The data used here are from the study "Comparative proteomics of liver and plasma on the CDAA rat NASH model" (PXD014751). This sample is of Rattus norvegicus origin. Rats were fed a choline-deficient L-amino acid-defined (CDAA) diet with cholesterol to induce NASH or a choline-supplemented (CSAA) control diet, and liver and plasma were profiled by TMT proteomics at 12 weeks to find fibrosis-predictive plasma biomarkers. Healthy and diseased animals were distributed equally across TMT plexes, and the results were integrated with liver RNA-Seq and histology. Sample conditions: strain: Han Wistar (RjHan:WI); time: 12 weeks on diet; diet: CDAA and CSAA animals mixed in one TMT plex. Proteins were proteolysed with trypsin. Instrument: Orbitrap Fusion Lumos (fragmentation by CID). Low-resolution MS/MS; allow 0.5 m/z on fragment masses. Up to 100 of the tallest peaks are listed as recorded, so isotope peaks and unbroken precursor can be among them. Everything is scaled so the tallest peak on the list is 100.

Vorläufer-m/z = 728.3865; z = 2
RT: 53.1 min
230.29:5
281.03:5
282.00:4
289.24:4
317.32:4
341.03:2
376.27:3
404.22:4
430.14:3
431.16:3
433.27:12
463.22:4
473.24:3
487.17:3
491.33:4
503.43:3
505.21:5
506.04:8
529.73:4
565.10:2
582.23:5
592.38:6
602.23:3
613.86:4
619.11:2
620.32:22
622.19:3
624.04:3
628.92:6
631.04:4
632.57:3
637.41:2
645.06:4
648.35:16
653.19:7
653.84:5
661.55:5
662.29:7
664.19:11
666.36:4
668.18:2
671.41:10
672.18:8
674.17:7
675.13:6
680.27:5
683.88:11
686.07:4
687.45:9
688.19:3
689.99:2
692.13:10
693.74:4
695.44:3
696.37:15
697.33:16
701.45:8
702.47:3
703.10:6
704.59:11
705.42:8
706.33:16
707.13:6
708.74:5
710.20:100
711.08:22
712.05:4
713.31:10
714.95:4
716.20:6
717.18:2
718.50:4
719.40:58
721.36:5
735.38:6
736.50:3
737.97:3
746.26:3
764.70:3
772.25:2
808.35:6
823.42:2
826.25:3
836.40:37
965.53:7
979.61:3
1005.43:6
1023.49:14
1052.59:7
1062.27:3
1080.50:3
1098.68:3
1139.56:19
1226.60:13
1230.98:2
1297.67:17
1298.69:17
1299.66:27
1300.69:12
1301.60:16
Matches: {"(+229.16)-SSSETSSQGK(+229.16)": "99%"}
Modifications: a TMT 6/10/11-plex tag on the N-terminus and a TMT 6/10/11-plex tag on K10
Chemical formula: C53[13C]8H104N14[15N]2O24
Cleavages seen: 8 of 9
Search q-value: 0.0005
Neutral mass: 1454.758 Da
Specificity: one end was not made by the enzyme
Stretches of unproven order: S7-Q8
Peak assignments:
289.24,a(1)
317.32,b(1)
404.22,b(2)
433.27,y(2)
463.22,a(3)
473.24,b(3)-H2O
491.33,b(3)
592.38,a(4)
602.23,b(4)-H2O
620.32,b(4)
648.35,y(4)
719.40,prec-H2O²⁺
721.36,b(5)
735.38,y(5)
736.50,y(5)+i
808.35,b(6)
836.40,y(6)
965.53,y(7)
1005.43,b(8)-H2O
1023.49,b(8)
1080.50,b(9)
1139.56,y(9)